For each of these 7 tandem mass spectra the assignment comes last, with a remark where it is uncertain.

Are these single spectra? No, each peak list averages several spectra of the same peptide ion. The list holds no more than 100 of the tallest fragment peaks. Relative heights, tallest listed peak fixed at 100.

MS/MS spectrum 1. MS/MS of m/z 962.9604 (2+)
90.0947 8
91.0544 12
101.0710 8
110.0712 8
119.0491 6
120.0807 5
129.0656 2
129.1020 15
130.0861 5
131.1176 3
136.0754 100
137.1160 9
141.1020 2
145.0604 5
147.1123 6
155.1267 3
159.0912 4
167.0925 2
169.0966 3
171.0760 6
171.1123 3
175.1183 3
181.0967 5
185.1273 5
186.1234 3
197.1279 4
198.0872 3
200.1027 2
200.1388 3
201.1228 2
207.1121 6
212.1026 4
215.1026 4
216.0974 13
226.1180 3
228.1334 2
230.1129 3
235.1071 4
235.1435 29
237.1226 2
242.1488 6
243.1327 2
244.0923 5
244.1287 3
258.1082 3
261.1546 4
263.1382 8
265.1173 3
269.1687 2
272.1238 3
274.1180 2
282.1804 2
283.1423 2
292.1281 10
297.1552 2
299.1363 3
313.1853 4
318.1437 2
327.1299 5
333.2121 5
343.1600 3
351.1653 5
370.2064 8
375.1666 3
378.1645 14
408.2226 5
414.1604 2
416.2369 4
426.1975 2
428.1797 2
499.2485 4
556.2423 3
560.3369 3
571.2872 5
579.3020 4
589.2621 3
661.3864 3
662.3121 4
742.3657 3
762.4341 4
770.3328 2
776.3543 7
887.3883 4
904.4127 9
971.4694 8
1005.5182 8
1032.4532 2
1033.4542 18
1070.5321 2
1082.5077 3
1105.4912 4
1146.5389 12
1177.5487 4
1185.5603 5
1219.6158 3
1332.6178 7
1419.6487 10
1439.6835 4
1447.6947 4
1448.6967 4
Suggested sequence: N(+0.98)GN(+0.98)LYAADVNETTGAVSVK 90%
Fragment assignments: 129.1020 [y1-H2O]; 130.0861 [y1-NH3]; 136.0754 [Y immonium]; 145.0604 [a2]; 147.1123 [y1]; 212.1026 [internal TGA-H2O]; 228.1334 [internal GAV]; 230.1129 [internal TGA]; 258.1082 [internal AAD]; 333.2121 [y3]; 343.1600 [internal VNE]; 560.3369 [y6]; 661.3864 [y7]; 762.4341 [y8]; 1005.5182 [y10]; 1219.6158 [y12]

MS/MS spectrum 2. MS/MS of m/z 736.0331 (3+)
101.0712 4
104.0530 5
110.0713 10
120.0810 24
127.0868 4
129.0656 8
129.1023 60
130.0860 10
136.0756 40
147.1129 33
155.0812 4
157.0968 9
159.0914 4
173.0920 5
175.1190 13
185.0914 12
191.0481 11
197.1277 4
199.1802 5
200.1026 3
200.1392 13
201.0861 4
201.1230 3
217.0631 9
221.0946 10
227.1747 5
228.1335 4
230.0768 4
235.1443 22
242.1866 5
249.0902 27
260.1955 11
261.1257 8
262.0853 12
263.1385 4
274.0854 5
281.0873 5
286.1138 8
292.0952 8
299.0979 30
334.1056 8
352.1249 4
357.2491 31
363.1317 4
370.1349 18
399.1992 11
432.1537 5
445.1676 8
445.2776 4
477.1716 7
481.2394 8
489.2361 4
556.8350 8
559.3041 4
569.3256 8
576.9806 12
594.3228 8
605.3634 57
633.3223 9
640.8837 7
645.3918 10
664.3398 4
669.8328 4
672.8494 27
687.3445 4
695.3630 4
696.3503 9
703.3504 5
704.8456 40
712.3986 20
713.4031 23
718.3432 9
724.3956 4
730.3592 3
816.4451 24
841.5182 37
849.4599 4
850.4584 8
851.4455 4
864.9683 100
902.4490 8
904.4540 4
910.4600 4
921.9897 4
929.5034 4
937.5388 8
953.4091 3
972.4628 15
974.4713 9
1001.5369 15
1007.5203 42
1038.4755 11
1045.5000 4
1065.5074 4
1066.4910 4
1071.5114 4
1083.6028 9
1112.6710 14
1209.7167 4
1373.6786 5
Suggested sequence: M(+15.99)TNN(+0.98)PPSAQIKPGEYGFPLK 50%; alternatively M(+15.99)TN(+0.98)NPPSAQIKPGEYGFPLK 45%
The fragments leave the site open.
Fragment assignments, taking the likeliest candidate: 101.0712 [Q immonium]; 104.0530 [M immonium]; 120.0810 [F immonium]; 129.1023 [y1-H2O]; 130.0860 [y1-NH3]; 136.0756 [Y immonium]; 147.1129 [y1]; 185.0914 [b2-CH4SO]; 221.0946 [a2]; 242.1866 [y2-H2O]; 249.0902 [b2]; 260.1955 [y2]; 357.2491 [y3]; 363.1317 [b3]; 481.2394 [internal PPSAQ]; 559.3041 [y10-H2O²⁺]; 594.3228 [internal PPSAQI]; 724.3956 [y6]; 730.3592 [parent-NH3³⁺]; 816.4451 [y15²⁺]; 864.9683 [y16²⁺]; 910.4600 [y8]; 1007.5203 [y9]

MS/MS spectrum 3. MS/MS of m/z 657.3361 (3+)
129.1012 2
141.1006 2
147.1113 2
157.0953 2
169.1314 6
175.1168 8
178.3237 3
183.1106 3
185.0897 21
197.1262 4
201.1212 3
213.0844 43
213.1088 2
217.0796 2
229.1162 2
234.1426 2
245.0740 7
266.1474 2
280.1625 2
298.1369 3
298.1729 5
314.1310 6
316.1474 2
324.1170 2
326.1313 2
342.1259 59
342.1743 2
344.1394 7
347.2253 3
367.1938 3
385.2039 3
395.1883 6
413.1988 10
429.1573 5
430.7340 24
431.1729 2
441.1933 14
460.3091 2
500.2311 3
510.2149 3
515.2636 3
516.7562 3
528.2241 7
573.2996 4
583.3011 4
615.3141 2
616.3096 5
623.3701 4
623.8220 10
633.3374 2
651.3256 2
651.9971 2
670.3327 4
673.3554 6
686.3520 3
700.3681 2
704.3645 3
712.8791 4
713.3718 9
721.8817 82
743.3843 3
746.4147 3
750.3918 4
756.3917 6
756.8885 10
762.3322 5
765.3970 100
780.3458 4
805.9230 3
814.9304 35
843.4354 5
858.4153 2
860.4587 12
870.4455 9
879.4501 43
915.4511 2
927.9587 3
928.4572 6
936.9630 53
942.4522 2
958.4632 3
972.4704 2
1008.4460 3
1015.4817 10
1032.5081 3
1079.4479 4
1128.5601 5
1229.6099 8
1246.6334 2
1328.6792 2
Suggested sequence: PDEVSPVTLGDNLTSNRR 99%
Fragment assignments: 169.1314 [internal PV-CO]; 175.1168 [y1]; 183.1106 [internal VT-H2O]; 185.0897 [a2]; 197.1262 [internal PV]; 201.1212 [internal VT]; 213.0844 [b2]; 217.0796 [internal DE-CO]; 229.1162 [internal EV]; 245.0740 [internal DE]; 280.1625 [internal PVT-H2O]; 298.1369 [internal EVS-H2O]; 298.1729 [internal PVT]; 314.1310 [a3]; 316.1474 [internal EVS]; 324.1170 [b3-H2O]; 326.1313 [internal DEV-H2O]; 342.1259 [b3]; 344.1394 [internal DEV]; 385.2039 [internal SPVT]; 413.1988 [a4]; 430.7340 [y7²⁺]; 431.1729 [internal DEVS]; 441.1933 [b4]; 500.2311 [a5]; 510.2149 [b5-H2O]; 515.2636 [y4-NH3]; 516.7562 [y9²⁺]; 528.2241 [b5]; 573.2996 [y10²⁺]; 583.3011 [internal PVTLGD]; 616.3096 [y5-NH3]; 623.8220 [y11²⁺]; 633.3374 [y5]; 651.3256 [parent-H2O³⁺]; 673.3554 [y12²⁺]; 712.8791 [y13-H2O²⁺]; 713.3718 [y13-NH3²⁺]; 721.8817 [y13²⁺]; 746.4147 [y6]; 756.3917 [y14-H2O²⁺]; 756.8885 [y14-NH3²⁺]; 765.3970 [y14²⁺]; 805.9230 [y15-H2O²⁺]; 814.9304 [y15²⁺]; 843.4354 [y7-NH3]; 860.4587 [y7]; 870.4455 [y16-H2O²⁺]; 879.4501 [y16²⁺]; 927.9587 [y17-H2O²⁺]; 928.4572 [y17-NH3²⁺]; 936.9630 [y17²⁺]; 958.4632 [y8-NH3]; 1015.4817 [y9-NH3]; 1032.5081 [y9]; 1128.5601 [y10-NH3]; 1229.6099 [y11-NH3]; 1246.6334 [y11]; 1328.6792 [y12-NH3]

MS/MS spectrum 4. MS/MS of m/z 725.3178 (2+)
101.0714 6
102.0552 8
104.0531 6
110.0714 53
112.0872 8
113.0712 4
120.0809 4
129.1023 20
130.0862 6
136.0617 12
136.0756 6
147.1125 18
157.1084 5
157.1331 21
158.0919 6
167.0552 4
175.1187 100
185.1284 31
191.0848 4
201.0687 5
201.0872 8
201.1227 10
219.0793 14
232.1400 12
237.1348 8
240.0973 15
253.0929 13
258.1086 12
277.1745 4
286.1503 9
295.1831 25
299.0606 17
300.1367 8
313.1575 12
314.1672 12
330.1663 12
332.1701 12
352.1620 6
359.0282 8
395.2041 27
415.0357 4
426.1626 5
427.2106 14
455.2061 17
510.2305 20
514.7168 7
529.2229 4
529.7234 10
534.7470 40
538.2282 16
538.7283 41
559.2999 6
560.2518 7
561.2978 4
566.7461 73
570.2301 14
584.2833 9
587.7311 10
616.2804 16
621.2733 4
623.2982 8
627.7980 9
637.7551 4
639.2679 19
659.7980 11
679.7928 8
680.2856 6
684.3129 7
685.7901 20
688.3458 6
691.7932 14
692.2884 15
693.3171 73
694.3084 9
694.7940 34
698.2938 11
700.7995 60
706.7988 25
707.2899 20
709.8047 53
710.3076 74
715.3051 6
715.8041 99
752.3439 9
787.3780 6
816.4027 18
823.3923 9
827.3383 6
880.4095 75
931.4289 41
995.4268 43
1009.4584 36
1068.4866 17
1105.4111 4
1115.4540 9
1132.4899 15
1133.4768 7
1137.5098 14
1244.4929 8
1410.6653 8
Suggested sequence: MSVHDQEM(+15.99)MIGR 50%; alternatively MSVHDQEMM(+15.99)IGR 45%
The fragments leave the site open.
Fragment assignments, taking the likeliest candidate: 101.0714 [Q immonium]; 102.0552 [E immonium]; 104.0531 [M immonium]; 110.0714 [H immonium]; 112.0872 [R-NH3 immonium]; 157.1084 [y1-H2O]; 158.0919 [y1-NH3]; 175.1187 [y1]; 191.0848 [a2]; 201.0687 [b2-H2O]; 219.0793 [b2]; 232.1400 [y2]; 300.1367 [b3-H2O]; 352.1620 [internal VHD]; 427.2106 [a4]; 455.2061 [b4]; 534.7470 [y9-CH4SO²⁺]; 559.2999 [y5-CH4SO]; 566.7461 [y9²⁺]; 570.2301 [b5]; 584.2833 [y10-CH4SO²⁺]; 616.2804 [y10²⁺]; 623.2982 [y5]; 627.7980 [y11-CH4SO²⁺]; 659.7980 [y11²⁺]; 680.2856 [b6-H2O]; 688.3458 [y6-CH4SO]; 693.3171 [parent-CH4SO²⁺]; 698.2938 [b6]; 752.3439 [y6]; 816.4027 [y7-CH4SO]; 827.3383 [b7]; 880.4095 [y7]; 931.4289 [y8-CH4SO]; 995.4268 [y8]; 1068.4866 [y9-CH4SO]; 1105.4111 [b9]; 1115.4540 [y9-NH3]; 1132.4899 [y9]; 1133.4768 [y9 M+1]

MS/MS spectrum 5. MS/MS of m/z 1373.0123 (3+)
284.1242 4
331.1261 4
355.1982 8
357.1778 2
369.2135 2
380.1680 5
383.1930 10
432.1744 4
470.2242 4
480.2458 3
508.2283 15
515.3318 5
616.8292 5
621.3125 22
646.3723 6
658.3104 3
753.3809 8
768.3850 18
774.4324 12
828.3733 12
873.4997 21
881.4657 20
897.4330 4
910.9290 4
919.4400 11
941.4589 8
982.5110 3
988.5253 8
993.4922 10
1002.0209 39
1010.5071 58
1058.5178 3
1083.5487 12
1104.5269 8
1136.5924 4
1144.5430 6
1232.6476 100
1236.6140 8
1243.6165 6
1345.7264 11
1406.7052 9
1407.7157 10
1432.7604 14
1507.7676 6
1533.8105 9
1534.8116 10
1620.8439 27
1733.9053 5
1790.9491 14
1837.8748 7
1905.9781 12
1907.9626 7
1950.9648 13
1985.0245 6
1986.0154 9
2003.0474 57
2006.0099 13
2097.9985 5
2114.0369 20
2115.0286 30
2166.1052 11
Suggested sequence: NQHQIFLEPEGLTSN(+0.98)EIYPN(+0.98)GISTSLPFDVQMQIVR 99%
Fragment assignments: 284.1242 [internal PEG]; 380.1680 [b3]; 383.1930 [internal PN(+0.98)GI]; 470.2242 [internal PN(+0.98)GIS]; 508.2283 [b4]; 515.3318 [y4]; 616.8292 [y10²⁺]; 621.3125 [b5]; 646.3723 [y5]; 768.3850 [b6]; 774.4324 [y6]; 873.4997 [y7]; 881.4657 [b7]; 910.9290 [b16-H2O²⁺]; 982.5110 [a8]; 988.5253 [y8]; 993.4922 [b8-NH3]; 1002.0209 [y18²⁺]; 1010.5071 [b8]; 1083.5487 [y19²⁺]; 1232.6476 [y10]; 1236.6140 [b10]; 1345.7264 [y11]; 1406.7052 [b12]; 1407.7157 [b12 M+1]; 1432.7604 [y12]; 1507.7676 [b13]; 1533.8105 [y13]; 1534.8116 [y13 M+1]; 1620.8439 [y14]; 1790.9491 [y16]; 1905.9781 [y17]; 1985.0245 [y18-H2O]; 1986.0154 [y18-NH3]; 2003.0474 [y18]; 2097.9985 [b18-NH3]; 2115.0286 [b18]; 2166.1052 [y19]

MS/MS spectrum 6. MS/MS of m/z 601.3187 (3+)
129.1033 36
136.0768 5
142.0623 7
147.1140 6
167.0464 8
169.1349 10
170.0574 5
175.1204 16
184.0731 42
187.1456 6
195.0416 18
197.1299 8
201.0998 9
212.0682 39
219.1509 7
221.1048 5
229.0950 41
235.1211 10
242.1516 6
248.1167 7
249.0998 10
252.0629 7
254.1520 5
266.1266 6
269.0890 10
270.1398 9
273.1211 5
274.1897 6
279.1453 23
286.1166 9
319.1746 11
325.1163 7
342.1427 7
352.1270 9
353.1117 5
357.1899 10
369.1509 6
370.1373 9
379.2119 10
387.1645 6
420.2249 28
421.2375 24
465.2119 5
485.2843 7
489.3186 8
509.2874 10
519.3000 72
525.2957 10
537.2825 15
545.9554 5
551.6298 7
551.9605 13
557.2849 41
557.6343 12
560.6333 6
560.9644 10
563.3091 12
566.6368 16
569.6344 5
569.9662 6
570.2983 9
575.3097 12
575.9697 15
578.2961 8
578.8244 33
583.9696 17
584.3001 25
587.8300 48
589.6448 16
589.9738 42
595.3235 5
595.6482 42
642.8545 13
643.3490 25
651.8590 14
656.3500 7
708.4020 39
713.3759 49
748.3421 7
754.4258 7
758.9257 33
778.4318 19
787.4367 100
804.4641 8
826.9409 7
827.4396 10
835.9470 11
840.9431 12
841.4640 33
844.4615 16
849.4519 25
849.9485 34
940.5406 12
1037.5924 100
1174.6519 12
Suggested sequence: NNGTLQHPVKGVHTGSR 99%
Fragment assignments: 169.1349 [internal PV-CO]; 175.1204 [y1]; 197.1299 [internal PV]; 201.0998 [a2]; 212.0682 [b2-NH3]; 229.0950 [b2]; 235.1211 [internal HP]; 242.1516 [internal LQ]; 266.1266 [internal QH]; 269.0890 [b3-NH3]; 270.1398 [y5-H2O²⁺]; 273.1211 [internal NGT]; 279.1453 [y5²⁺]; 286.1166 [b3]; 319.1746 [y3]; 357.1899 [y7²⁺]; 369.1509 [b4-H2O]; 370.1373 [b4-NH3]; 379.2119 [internal LQH]; 387.1645 [b4]; 420.2249 [y4]; 421.2375 [y8²⁺]; 519.3000 [y10²⁺]; 525.2957 [y15³⁺]; 557.2849 [y5]; 563.3091 [y16³⁺]; 578.8244 [y11-H2O²⁺]; 587.8300 [y11²⁺]; 595.3235 [parent-H2O³⁺]; 595.6482 [parent-NH3³⁺]; 642.8545 [y12-H2O²⁺]; 643.3490 [y12-NH3²⁺]; 651.8590 [y12²⁺]; 656.3500 [y6]; 708.4020 [y13²⁺]; 713.3759 [y7]; 748.3421 [b7-NH3]; 758.9257 [y14²⁺]; 778.4318 [y15-H2O²⁺]; 787.4367 [y15²⁺]; 835.9470 [y16-NH3²⁺]; 841.4640 [y8]; 844.4615 [y16²⁺]; 940.5406 [y9]; 1037.5924 [y10]; 1174.6519 [y11]

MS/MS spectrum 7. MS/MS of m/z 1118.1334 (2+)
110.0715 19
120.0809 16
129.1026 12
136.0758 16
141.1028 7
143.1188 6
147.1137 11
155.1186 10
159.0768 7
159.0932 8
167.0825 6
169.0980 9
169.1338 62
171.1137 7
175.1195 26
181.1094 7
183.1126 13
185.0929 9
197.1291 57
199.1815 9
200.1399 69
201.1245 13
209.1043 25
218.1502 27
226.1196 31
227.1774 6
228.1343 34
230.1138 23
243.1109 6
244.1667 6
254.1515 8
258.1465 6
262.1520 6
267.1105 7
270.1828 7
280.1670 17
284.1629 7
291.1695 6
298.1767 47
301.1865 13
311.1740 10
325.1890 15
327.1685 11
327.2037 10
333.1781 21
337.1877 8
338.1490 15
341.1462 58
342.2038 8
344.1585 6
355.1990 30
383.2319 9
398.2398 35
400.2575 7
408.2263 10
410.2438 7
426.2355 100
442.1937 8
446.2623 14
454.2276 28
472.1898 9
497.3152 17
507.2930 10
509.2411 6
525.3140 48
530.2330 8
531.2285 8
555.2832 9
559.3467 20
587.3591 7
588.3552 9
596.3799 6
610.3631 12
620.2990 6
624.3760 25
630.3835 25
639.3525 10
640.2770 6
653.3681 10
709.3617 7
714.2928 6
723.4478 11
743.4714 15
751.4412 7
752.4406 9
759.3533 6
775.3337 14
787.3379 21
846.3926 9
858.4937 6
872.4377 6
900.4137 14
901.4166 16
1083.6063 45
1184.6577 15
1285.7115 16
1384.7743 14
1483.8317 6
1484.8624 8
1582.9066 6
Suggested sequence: NIPVTGAVVVTTPQDIALIDAK 98%
Fragment assignments: 129.1026 [y1-H2O]; 147.1137 [y1]; 200.1399 [a2]; 201.1245 [y2-NH3]; 218.1502 [y2]; 228.1343 [b2]; 230.1138 [internal TGA]; 258.1465 [internal VTG]; 270.1828 [internal AVV]; 280.1670 [internal PVT-H2O]; 298.1767 [internal PVT]; 325.1890 [b3]; 327.1685 [internal TPQ]; 327.2037 [internal GAVV]; 333.1781 [y3]; 341.1462 [internal PQD]; 342.2038 [internal LID]; 355.1990 [internal PVTG]; 426.2355 [internal PVTGA]; 442.1937 [internal TPQD]; 446.2623 [y4]; 454.2276 [internal PQDI]; 497.3152 [a5]; 507.2930 [b5-H2O]; 525.3140 [b5]; 559.3467 [y5]; 630.3835 [y6]; 653.3681 [b7]; 743.4714 [y7]; 752.4406 [b8]; 858.4937 [y8]; 1083.6063 [y10]; 1184.6577 [y11]; 1285.7115 [y12]; 1384.7743 [y13]; 1483.8317 [y14]; 1582.9066 [y15]

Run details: The sample under study is from Escherichia coli. Fragment ions were generated by HCD.